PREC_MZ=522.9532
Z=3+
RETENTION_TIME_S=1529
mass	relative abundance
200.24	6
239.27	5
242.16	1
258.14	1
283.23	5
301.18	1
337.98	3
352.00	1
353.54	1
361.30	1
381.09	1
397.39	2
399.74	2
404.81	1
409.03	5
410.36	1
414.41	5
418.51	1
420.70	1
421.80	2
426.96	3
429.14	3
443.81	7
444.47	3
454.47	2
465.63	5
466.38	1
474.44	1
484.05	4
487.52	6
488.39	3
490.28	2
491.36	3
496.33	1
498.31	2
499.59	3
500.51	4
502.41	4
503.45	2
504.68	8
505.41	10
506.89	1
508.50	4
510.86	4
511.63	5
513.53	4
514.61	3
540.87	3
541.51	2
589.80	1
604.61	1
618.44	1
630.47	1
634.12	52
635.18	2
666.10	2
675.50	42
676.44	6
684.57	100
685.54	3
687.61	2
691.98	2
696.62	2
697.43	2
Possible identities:
1) AKTGETFPQYLRR: good
Modified residues: none | Monoisotopic mass: 1565.8314 Da | Precursor error: +4.0 ppm | Share of listed intensity explained: 56% | Bonds covered: 4 of 12 | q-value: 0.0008 | Protein match: Fructose-bisphosphate aldolase, glycosomal (ALD, P07752) | Position in protein: 97-109 | Measured neutral mass: 1565.838 Da
Explained peaks: 684.57 y11 2+, 634.12 y10 2+, 675.50 y11-H2O 2+, 200.24 b2, 283.23 b3-H2O, 540.87 y8 2+, 444.47 y3

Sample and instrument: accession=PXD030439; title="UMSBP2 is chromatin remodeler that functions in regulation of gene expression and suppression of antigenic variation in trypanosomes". The sample is from Trypanosoma brucei. Conditions of this sample: material: cell lysate; treatment: affinity pull-down with TbUMSBP2 bait; extract: high-salt eluate, SDS-PAGE gel band, tryptic digest. Digested with trypsin. The measurements used LTQ Orbitrap as the mass spectrometer and CID for fragmentation. Low-resolution MS/MS; allow 0.5 m/z on fragment masses.